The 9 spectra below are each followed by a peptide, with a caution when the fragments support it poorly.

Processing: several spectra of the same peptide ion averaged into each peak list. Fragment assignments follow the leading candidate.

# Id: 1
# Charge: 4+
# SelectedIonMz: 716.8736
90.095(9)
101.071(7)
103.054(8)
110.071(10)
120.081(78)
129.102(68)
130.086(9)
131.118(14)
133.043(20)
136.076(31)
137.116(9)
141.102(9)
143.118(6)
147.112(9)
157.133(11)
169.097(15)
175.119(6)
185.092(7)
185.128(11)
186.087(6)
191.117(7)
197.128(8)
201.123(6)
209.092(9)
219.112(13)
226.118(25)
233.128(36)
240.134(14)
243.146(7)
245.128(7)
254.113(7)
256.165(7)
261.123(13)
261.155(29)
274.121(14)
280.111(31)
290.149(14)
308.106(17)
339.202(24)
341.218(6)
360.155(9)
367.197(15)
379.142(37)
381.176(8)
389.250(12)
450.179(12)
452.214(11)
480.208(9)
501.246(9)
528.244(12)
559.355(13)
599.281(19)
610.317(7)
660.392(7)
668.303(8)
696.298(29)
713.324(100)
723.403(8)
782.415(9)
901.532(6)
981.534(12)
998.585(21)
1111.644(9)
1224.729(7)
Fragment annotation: 901.532: y8+ | 245.128: b2+ | 360.155: b3+ | 528.244: b5+ | 599.281: b6+ | 713.324: b7+ | 696.298: b7-NH3+ | 240.134: internal PAA | 256.165: internal AAL | 290.149: internal FAA | 381.176: internal PDPA | 452.214: internal PDPAA | 120.081: imm. F | 136.076: imm. Y
Top hit: FPDPAANPYLCFAALLMAGLDGIKN(+0.98)KI (0.60)

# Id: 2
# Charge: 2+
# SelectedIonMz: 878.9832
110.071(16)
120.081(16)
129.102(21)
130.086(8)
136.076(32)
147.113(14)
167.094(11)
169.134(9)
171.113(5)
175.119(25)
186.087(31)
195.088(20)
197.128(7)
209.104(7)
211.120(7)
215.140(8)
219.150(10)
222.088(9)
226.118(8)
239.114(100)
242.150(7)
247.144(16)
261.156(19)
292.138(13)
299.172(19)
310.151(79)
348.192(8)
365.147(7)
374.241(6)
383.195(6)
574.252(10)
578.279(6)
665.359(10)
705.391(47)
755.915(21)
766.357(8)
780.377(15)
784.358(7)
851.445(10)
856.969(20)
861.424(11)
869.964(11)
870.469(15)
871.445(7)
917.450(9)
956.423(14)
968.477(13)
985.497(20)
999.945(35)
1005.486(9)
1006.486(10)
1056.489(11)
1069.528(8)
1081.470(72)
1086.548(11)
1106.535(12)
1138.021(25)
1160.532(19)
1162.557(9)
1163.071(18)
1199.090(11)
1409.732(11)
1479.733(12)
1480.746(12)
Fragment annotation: 175.119: y1+ | 985.497: y8+ | 1086.548: y9+ | 705.391: y12++ | 755.915: y13++ | 247.144: b2+ | 348.192: b3+ | 968.477: y8-NH3+ | 1069.528: y9-NH3+ | 219.150: a2+ | 870.469: precursor-NH3++ | 120.081: imm. F
Top hit: FVTPLLTPGEEIRER (0.90)

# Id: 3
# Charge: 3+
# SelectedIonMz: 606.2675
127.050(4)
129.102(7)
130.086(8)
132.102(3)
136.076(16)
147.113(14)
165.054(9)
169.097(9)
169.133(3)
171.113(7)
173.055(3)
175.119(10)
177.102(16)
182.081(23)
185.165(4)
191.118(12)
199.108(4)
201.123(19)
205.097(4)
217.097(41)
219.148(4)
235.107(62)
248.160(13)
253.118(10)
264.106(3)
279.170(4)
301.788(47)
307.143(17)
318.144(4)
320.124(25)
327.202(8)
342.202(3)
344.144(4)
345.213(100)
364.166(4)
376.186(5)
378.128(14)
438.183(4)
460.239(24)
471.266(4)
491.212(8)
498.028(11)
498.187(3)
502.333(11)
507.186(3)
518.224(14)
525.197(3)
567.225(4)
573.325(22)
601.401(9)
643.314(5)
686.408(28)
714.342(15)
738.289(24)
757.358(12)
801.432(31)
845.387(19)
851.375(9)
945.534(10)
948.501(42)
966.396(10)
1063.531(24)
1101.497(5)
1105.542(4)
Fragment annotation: 147.113: y1+ | 307.143: y2+ | 438.183: y3+ | 567.225: y4+ | 173.055: b2+ | 320.124: b3+ | 129.102: y1-H2O+ | 130.086: y1-NH3+
Top hit: GDFVGFDIDLGNEMC(+57.02)K (0.90)

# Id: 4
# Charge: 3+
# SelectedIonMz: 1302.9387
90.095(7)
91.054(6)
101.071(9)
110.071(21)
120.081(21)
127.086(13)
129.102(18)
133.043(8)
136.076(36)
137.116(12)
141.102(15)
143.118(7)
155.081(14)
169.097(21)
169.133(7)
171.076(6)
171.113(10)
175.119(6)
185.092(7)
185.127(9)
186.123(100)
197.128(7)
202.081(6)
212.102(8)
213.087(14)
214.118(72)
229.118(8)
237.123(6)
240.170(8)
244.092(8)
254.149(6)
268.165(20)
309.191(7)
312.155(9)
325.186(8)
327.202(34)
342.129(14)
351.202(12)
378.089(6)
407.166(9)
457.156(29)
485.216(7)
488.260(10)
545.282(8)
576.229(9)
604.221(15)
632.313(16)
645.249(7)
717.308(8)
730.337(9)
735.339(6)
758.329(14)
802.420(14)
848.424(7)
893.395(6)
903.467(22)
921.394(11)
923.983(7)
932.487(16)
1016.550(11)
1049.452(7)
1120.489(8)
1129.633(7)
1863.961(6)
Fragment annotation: 351.202: y3+ | 488.260: y4+ | 545.282: y5+ | 632.313: y6+ | 802.420: y8+ | 903.467: y9+ | 1016.550: y10+ | 1129.633: y11+ | 129.102: y1-H2O+ | 101.071: a2+ | 268.165: internal LPG | 342.129: internal PDE | 407.166: internal PGHD | 457.156: internal PDED | 604.221: internal PDEDF | 717.308: internal PDEDFI | 110.071: imm. H | 120.081: imm. F | 136.076: imm. Y
Top hit: GAACTYDN(+0.98)SPDEDFIIDTLPGHDN(+0.98)TLLITGLSGHGFK (0.60)

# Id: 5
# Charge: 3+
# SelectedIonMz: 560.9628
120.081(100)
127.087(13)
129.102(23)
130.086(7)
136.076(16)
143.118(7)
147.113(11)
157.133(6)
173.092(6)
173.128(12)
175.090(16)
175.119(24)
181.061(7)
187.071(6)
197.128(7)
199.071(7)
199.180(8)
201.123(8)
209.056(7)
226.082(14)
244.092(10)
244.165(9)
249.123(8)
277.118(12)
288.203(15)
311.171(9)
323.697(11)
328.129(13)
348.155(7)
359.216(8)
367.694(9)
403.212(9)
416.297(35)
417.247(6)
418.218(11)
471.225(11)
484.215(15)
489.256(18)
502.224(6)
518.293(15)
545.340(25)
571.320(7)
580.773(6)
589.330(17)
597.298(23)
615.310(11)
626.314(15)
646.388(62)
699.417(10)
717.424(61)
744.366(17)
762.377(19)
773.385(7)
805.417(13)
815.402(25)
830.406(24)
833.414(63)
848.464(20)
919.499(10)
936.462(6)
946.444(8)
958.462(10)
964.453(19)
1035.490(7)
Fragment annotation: 147.113: y1+ | 416.297: y3+ | 545.340: y4+ | 646.388: y5+ | 323.697: y5++ | 717.424: y6+ | 359.216: y6++ | 848.464: y7+ | 919.499: y8+ | 502.224: b4+ | 615.310: b5+ | 762.377: b6+ | 833.414: b7+ | 964.453: b8+ | 1035.490: b9+ | 129.102: y1-H2O+ | 130.086: y1-NH3+ | 699.417: y6-H2O+ | 484.215: b4-H2O+ | 597.298: b5-H2O+ | 744.366: b6-H2O+ | 815.402: b7-H2O+ | 946.444: b8-H2O+ | 805.417: a7+ | 936.462: a8+ | 173.092: internal AT | 120.081: imm. F
Top hit: ETDRLFAMATELRK (0.99)

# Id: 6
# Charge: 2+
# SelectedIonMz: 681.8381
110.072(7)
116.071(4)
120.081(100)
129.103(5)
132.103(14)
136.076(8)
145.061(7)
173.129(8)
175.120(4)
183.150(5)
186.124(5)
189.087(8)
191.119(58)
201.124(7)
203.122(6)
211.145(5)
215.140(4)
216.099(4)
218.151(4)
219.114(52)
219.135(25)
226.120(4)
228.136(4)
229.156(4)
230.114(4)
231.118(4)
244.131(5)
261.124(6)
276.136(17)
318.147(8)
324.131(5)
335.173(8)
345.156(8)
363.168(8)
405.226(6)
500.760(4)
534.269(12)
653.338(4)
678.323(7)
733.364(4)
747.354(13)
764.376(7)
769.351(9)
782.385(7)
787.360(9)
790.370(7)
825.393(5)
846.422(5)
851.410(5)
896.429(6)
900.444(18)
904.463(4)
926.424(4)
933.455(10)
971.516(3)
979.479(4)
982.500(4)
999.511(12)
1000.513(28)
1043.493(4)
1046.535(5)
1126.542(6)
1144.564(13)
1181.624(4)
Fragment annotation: 132.103: y1+ | 219.135: y2+ | 790.370: y7+ | 1000.513: y9+ | 500.760: y9++ | 219.114: b2+ | 276.136: b3+ | 363.168: b4+ | 896.429: b9+ | 1043.493: b10+ | 201.124: y2-H2O+ | 982.500: y9-H2O+ | 345.156: b4-H2O+ | 1126.542: b11-H2O+ | 191.119: a2+ | 335.173: a4+ | 145.061: internal GS | 183.150: internal PL-CO | 189.087: internal TS | 211.145: internal PL | 216.099: internal AGS | 324.131: internal GHE | 405.226: internal PLGH | 534.269: internal PLGHE | 110.072: imm. H | 120.081: imm. F
Top hit: FAGSPLGHEFTSL (0.99)

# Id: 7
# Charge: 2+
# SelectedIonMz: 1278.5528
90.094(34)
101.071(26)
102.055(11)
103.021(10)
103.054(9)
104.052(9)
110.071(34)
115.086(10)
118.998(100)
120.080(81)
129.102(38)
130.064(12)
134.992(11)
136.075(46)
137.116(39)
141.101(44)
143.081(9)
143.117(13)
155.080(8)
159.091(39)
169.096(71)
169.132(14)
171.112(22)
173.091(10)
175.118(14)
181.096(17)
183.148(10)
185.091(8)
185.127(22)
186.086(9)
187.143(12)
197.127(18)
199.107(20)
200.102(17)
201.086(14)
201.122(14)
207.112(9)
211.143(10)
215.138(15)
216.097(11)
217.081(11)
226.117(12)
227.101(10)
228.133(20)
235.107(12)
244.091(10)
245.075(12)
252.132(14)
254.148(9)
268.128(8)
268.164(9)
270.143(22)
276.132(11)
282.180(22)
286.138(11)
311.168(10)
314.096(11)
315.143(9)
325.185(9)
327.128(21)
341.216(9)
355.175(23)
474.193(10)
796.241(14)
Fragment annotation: 129.102: y1-H2O+ | 101.071: imm. Q | 102.055: imm. E | 120.080: imm. F | 136.075: imm. Y
Top hit: GDPDNFFATLFSCAASEQGSNYSK (0.60)

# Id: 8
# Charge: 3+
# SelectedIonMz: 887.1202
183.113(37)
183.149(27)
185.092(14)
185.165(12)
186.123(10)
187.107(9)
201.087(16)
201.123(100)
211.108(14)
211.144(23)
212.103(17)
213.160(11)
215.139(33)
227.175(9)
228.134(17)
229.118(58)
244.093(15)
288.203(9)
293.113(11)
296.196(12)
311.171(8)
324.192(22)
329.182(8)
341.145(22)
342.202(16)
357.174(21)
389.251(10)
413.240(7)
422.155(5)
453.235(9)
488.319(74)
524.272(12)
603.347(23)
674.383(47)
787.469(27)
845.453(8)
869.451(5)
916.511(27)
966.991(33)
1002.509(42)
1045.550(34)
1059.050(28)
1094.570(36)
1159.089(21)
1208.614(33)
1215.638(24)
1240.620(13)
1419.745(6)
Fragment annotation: 288.203: y2+ | 389.251: y3+ | 488.319: y4+ | 603.347: y5+ | 674.383: y6+ | 787.469: y7+ | 916.511: y8+ | 1045.550: y9+ | 1208.614: y10+ | 229.118: b2+ | 342.202: b3+ | 186.123: y3-H2O++ | 329.182: y6-NH3++ | 211.108: b2-H2O+ | 324.192: b3-H2O+ | 453.235: b4-H2O+ | 524.272: b5-H2O+ | 201.123: a2+ | 183.149: internal PL-CO | 185.165: internal VL-CO | 201.087: internal EA | 211.144: internal PL | 213.160: internal VL | 215.139: internal TI | 293.113: internal YE | 413.240: internal VLEA | 422.155: internal YEE
Top hit: EVLEALAN(+0.98)ERN(+0.98)PLYEEIADVTIR (0.99)

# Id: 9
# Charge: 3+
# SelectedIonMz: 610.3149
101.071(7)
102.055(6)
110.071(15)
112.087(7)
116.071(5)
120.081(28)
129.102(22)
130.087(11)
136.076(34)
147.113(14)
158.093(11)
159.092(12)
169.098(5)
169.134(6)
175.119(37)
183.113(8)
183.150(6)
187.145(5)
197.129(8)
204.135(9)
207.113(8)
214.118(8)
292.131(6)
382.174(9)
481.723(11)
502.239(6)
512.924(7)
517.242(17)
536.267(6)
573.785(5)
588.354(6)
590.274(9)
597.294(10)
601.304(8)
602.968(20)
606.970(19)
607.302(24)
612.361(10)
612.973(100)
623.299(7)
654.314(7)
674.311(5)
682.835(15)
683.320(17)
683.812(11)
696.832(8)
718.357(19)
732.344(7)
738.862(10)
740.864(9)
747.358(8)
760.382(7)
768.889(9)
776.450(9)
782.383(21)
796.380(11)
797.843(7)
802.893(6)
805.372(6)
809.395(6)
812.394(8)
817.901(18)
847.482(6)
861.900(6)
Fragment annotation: 175.119: y1+ | 776.450: y7+ | 847.482: y8+ | 214.118: b3+ | 654.314: b7+ | 158.093: y1-NH3+ | 101.071: imm. Q | 102.055: imm. E | 112.087: imm. R-NH3 | 120.081: imm. F
Top hit: GGVSPQQEAQAIAFAQAR (0.90)

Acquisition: The material is from Escherichia coli. Fragmentation used: HCD.